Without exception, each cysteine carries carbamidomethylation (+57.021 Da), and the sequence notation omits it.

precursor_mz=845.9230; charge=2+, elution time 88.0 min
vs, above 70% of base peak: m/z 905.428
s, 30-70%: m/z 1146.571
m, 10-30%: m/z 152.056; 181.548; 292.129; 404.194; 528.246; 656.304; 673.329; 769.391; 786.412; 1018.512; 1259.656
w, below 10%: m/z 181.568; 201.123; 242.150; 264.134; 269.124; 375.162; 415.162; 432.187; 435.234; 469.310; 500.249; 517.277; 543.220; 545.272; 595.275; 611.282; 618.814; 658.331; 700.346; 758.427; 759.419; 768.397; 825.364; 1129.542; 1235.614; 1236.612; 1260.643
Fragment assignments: 435.23 y3, 905.43 y7, 1018.51 y8, 1146.57 y9, 1259.66 y10, 269.12 b3, 432.19 b4, 545.27 b5, 673.33 b6, 786.41 b7, 1129.54 y9-NH3, 415.16 b4-NH3, 528.25 b5-NH3, 656.30 b6-NH3, 768.40 b7-H2O, 769.39 b7-NH3, 404.19 a4, 517.28 a5, 242.15 internal LQ
Possible identities:
* GPNYLQIPVNCPYR [almost certain]
Chemical formula: C76H115N21O21S; Theoretical neutral mass: 1689.8297 Da; Error: +1.0 ppm; Intensity explained: 68%; Cleavages seen: 6 of 13; Termini: one end was not made by the enzyme; Order taken from the database: G1-N3, P8-C11, P12-R14

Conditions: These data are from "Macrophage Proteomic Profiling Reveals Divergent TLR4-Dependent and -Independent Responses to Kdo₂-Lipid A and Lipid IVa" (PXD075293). Taxon: Mus musculus. Immortalized mouse bone-marrow-derived macrophages were stimulated with hexa-acylated Kdo2-lipid A or tetra-acylated lipid IVa extracellularly, by transfection, or by Pam3CSK4 priming followed by transfection (non-canonical inflammasome stimulation), and profiled by label-free proteomics. These runs are a pilot comparing acyloxyacyl hydrolase (AOAH) knockout and wild-type macrophages under double stimulation with Kdo2-lipid A. Experimental condition: strain: immortalized bone-marrow-derived macrophages (iBMDM); material: cells; genotype: wild type; treatment: Pam3CSK4 priming then transfected Kdo2-lipid A (double stimulation); time: 6 h priming then 24 h transfection. The protease used was trypsin. Peptides were fragmented with HCD and the spectra were recorded on LTQ Orbitrap Elite.